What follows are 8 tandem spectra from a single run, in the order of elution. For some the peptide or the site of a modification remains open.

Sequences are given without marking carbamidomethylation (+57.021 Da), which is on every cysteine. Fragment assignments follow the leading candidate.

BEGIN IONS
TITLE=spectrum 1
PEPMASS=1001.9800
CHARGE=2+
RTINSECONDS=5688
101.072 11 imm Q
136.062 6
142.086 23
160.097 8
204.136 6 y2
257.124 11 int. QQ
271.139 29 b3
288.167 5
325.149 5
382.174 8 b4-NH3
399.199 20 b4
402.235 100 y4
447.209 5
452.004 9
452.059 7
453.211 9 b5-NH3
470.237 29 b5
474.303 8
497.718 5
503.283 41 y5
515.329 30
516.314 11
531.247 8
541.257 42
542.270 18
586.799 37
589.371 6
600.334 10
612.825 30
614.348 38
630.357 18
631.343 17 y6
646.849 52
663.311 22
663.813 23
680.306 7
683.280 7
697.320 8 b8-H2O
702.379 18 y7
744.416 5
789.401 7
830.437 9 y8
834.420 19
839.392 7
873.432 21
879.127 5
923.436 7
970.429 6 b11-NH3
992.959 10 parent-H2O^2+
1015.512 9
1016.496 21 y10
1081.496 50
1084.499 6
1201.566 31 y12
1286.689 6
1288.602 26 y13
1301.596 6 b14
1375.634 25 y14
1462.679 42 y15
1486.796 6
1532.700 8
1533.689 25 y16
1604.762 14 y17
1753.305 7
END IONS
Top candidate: AAQQAASSSGQGQ[+0.9840]QAQTPTGK
Match confidence: more likely than not
Runners-up: AAQQAASSSGQ[+0.9840]GQQAQTPTGK, less likely
Source protein: Casein kinase I isoform alpha (CSNK1A1, P48729) | Protein's organism: Homo sapiens | Measured neutral mass: 2001.945 Da

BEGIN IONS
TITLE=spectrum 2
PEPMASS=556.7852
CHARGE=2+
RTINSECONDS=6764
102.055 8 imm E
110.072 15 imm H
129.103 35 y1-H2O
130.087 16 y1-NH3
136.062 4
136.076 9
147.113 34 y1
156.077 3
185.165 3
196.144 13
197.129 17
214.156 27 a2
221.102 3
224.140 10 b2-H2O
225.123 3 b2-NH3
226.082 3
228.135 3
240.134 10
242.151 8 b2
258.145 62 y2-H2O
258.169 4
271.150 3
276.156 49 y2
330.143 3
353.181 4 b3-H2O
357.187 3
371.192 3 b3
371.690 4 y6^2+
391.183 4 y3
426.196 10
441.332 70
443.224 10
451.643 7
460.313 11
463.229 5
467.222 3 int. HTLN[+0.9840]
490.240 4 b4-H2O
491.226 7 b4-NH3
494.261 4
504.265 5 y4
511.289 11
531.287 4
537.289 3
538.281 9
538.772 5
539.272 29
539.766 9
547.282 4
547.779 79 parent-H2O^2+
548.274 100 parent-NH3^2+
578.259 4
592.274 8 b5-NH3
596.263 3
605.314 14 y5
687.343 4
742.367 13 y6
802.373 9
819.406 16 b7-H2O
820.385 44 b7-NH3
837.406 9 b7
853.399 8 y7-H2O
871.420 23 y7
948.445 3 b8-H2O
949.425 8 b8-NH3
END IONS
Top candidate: QIEHTLN[+0.9840]EK
Match confidence: almost certain
Calculated mass: 1111.5510 Da | Error: +4.4 ppm | Bonds covered: 7 of 8 | Measured neutral mass: 1111.556 Da | Residues whose order the peaks leave open: Q1-I2

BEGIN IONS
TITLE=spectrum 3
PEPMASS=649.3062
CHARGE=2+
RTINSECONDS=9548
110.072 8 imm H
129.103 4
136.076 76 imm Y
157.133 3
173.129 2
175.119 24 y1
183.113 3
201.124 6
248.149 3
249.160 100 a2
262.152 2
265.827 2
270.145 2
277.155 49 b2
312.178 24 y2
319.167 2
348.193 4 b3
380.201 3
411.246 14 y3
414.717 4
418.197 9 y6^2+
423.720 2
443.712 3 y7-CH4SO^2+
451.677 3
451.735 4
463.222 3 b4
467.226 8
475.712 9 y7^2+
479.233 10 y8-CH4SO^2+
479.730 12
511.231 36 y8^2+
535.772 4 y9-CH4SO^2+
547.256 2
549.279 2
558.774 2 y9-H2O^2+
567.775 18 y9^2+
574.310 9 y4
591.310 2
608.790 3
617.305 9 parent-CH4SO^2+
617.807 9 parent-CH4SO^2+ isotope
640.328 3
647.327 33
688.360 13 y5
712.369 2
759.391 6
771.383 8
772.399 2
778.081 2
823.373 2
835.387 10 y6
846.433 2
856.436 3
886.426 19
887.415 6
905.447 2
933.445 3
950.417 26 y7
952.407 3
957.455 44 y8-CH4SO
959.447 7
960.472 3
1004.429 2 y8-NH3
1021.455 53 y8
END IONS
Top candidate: YLADM[+15.9949]NYVHR
Match confidence: almost certain
Calculated mass: 1296.5921 Da | Error: +4.4 ppm | Bonds covered: 9 of 9 | Source protein: Ephrin type-B receptor 2 (EPHB2, P29323) | Protein's organism: Homo sapiens | Measured neutral mass: 1296.598 Da | Residues whose order the peaks leave open: none

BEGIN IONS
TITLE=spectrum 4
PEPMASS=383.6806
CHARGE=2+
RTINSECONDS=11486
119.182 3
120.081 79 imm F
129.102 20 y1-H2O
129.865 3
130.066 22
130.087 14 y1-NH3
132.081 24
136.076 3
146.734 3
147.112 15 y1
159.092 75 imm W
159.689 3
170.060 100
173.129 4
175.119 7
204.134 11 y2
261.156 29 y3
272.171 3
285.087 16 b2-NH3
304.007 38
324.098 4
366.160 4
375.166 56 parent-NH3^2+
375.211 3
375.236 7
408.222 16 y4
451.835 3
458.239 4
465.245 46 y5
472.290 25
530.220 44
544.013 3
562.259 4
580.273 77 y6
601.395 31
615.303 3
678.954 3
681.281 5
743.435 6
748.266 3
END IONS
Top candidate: WN[+0.9840]GFGGK
Match confidence: almost certain
Calculated mass: 765.3446 Da | Error: +2.7 ppm | Bonds covered: 6 of 6 | Source protein: Oxidized purine nucleoside triphosphate hydrolase (NUDT1, P36639) | Protein's organism: Homo sapiens | Measured neutral mass: 765.347 Da | Residues whose order the peaks leave open: none

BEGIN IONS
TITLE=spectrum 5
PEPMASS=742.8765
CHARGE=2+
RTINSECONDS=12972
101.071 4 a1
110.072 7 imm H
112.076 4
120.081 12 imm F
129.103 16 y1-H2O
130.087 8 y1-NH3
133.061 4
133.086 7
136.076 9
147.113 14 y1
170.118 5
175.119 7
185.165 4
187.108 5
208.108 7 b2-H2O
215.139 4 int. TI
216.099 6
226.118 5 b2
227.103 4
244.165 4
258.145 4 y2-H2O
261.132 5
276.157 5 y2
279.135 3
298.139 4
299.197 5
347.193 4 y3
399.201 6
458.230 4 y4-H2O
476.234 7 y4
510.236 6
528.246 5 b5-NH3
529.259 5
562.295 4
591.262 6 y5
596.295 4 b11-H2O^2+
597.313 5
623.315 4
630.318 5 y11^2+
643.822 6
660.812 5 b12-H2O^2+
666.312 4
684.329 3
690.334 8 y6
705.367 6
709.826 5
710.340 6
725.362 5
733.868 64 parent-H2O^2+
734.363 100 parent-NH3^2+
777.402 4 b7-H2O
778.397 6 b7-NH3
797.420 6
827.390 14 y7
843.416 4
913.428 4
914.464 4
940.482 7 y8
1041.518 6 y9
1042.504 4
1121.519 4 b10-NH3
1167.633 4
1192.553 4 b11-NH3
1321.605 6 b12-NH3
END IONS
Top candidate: QPAFTIHVDEAEK
Match confidence: almost certain
Calculated mass: 1483.7307 Da | Error: +5.2 ppm | Bonds covered: 10 of 12 | Source protein: Cyclin-A2 (CCNA2, P20248) | Protein's organism: Homo sapiens | Measured neutral mass: 1483.738 Da | Residues whose order the peaks leave open: Q1-P2, A3-F4

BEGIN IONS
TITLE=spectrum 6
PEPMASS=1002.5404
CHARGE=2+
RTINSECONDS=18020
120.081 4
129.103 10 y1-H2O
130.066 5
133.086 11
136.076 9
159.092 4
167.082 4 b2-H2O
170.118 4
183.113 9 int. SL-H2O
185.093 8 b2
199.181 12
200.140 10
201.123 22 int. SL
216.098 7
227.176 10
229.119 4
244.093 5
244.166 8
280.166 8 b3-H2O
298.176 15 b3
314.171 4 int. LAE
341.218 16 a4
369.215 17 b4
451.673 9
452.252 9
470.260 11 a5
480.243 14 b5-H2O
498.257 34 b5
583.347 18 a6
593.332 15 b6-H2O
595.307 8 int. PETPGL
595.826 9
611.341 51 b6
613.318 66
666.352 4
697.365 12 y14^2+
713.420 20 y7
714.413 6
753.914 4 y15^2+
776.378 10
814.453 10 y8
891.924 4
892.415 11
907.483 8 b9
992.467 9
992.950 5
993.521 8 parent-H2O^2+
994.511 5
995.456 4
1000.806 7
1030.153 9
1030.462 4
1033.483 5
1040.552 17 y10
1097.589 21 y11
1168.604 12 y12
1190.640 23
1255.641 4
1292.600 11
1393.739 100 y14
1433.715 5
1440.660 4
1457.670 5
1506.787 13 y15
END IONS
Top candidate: PSLAELPQAGPETPGLEGLK
Match confidence: almost certain
Calculated mass: 2003.0575 Da | Error: +4.4 ppm | Bonds covered: 10 of 19 | Source protein: Receptor-interacting serine/threonine-protein kinase 3 (RIPK3, Q9Y572) | Protein's organism: Homo sapiens | Measured neutral mass: 2003.066 Da | Residues whose order the peaks leave open: P1-S2, P7-Q8, P11-E12, P14-K20

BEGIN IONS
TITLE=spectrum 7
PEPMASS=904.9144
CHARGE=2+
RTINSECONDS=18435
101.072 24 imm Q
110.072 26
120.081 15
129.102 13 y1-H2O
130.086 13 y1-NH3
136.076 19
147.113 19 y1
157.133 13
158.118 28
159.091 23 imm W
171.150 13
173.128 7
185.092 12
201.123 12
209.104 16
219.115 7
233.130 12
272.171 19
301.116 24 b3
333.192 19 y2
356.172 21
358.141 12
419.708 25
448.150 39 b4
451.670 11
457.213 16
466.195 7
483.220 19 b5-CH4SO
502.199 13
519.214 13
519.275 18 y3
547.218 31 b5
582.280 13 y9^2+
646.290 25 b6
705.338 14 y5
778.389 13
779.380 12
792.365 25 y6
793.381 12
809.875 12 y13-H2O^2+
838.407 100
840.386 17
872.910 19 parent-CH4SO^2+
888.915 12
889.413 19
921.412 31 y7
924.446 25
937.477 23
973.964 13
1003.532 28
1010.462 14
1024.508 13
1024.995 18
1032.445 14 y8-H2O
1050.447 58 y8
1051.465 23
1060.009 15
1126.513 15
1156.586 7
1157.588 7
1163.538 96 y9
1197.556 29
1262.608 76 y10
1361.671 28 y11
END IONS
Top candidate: GDQM[+15.9949]VVLEESGEWWK
Match confidence: almost certain
Calculated mass: 1807.8087 Da | Error: +3.1 ppm | Bonds covered: 11 of 14 | Source protein: Tyrosine-protein kinase HCK (HCK, P08631) | Protein's organism: Homo sapiens | Measured neutral mass: 1807.814 Da | Residues whose order the peaks leave open: G1-Q3, G11-E12

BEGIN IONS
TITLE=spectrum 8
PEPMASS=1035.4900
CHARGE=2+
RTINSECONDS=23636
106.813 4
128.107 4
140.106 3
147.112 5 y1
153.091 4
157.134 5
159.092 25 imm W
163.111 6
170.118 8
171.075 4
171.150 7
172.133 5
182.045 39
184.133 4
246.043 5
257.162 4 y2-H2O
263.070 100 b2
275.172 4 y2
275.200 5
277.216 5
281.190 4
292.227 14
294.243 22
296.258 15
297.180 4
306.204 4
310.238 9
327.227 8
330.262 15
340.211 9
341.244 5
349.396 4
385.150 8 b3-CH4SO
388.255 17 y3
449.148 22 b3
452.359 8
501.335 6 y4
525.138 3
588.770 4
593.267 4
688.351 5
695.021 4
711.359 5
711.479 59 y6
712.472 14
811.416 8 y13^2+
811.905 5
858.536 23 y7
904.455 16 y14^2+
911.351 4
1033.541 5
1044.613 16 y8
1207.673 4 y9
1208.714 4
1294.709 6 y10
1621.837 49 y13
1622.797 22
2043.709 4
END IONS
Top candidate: DM[+15.9949]WPDDSYWFPLLLQK
Match confidence: almost certain
Calculated mass: 2068.9605 Da | Error: +2.4 ppm | Bonds covered: 11 of 15 | Source protein: Oxidized purine nucleoside triphosphate hydrolase (NUDT1, P36639) | Protein's organism: Homo sapiens | Measured neutral mass: 2068.965 Da | Residues whose order the peaks leave open: D1-M2, P4-D6, P11-L12

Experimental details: Taxonomy: Homo sapiens. Sample details: extract: multidrug inhibitor bead kinase enrichment; method: 2 m monolithic silica-C18 column, Q Exactive. The protease here was trypsin. Fragmentation was done with HCD.